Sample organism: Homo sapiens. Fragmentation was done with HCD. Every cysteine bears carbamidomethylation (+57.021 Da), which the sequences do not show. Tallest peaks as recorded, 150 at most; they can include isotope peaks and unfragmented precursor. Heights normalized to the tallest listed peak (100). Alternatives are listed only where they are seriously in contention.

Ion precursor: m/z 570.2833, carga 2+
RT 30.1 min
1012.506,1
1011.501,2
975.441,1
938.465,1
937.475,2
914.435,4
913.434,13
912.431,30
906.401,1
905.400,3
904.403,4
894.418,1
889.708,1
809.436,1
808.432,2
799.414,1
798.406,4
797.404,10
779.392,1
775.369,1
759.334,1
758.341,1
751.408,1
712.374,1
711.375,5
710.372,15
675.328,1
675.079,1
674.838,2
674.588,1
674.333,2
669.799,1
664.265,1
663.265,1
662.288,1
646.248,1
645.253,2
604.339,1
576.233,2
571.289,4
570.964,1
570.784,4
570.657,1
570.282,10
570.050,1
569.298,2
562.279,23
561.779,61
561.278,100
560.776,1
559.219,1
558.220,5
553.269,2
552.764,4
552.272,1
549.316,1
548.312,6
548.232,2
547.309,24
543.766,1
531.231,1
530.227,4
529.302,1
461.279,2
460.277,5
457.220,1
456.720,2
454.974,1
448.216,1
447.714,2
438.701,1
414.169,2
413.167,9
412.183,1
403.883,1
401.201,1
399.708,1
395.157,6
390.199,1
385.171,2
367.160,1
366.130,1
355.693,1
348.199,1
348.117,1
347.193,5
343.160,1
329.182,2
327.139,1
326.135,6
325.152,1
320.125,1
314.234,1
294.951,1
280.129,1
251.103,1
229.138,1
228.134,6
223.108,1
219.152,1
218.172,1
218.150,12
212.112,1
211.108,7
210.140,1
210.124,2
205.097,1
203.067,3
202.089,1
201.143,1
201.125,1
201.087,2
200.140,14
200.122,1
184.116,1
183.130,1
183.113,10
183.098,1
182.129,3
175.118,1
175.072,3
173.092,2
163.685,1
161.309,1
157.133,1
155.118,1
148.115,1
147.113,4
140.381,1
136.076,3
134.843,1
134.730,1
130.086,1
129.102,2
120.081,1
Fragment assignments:
  147.113 y1
  218.150 y2
  347.193 y3
  460.277 y4
  547.309 y5
  710.372 y6
  355.693 y6 2+
  797.404 y7
  912.431 y8
  456.720 y8 2+
  1011.501 y9
  228.134 b2
  343.160 b3
  129.102 y1-H2O
  130.086 y1-NH3
  329.182 y3-H2O
  529.302 y5-H2O
  779.392 y7-H2O
  390.199 y7-H2O 2+
  894.418 y8-H2O
  447.714 y8-H2O 2+
  210.124 b2-H2O
  211.108 b2-NH3
  325.152 b3-H2O
  326.135 b3-NH3
  412.183 b4-H2O
  413.167 b4-NH3
  576.233 b5-NH3
  663.265 b6-NH3
  775.369 b7-H2O
  904.403 b8-H2O
  975.441 b9-H2O
  200.140 a2
  561.278 precursor-H2O 2+
  570.282 precursor 2+
  173.092 EA-CO internal
  175.072 DS-CO internal
  183.113 SL-H2O internal
  201.087 EA internal
  201.125 SL internal
  203.067 DS internal
  223.108 SY-CO internal
  251.103 SY internal
  348.117 DSY-H2O internal
  366.130 DSY internal
  401.201 SLEA internal
  136.076 Y immonium
  148.115 y1 isotope
  184.116 SL-H2O internal isotope
  201.143 a2 isotope
  202.089 EA internal isotope
  212.112 b2-NH3 isotope
  219.152 y2 isotope
  229.138 b2 isotope
  327.139 b3-NH3 isotope
  348.199 y3 isotope
  414.169 b4-NH3 isotope
  448.216 y8-H2O 2+ isotope
  457.220 y8 2+ isotope
  461.279 y4 isotope
  548.312 y5 isotope
  549.316 y5 2nd isotope
  561.779 precursor-H2O 2+ isotope
  562.279 precursor-H2O 2+ 2nd isotope
  570.784 precursor 2+ isotope
  571.289 precursor 2+ 2nd isotope
  664.265 b6-NH3 isotope
  711.375 y6 isotope
  712.374 y6 2nd isotope
  798.406 y7 isotope
  799.414 y7 2nd isotope
  905.400 b8-H2O isotope
  906.401 b8-H2O 2nd isotope
  913.434 y8 isotope
  914.435 y8 2nd isotope
  1012.506 y9 isotope
Top hit: QVDSYSLEAK - very strong, 99%
PTMs: none
Mass error: +1.3 ppm
Explained intensity: 88%
Bonds covered: 9 of 9
Source protein: Echinoderm microtubule-associated protein-like 1 (EML1, O00423)
Protein positions: 204-213
Species: Homo sapiens
Neutral mass: 1138.552 Da
Order taken from the database: none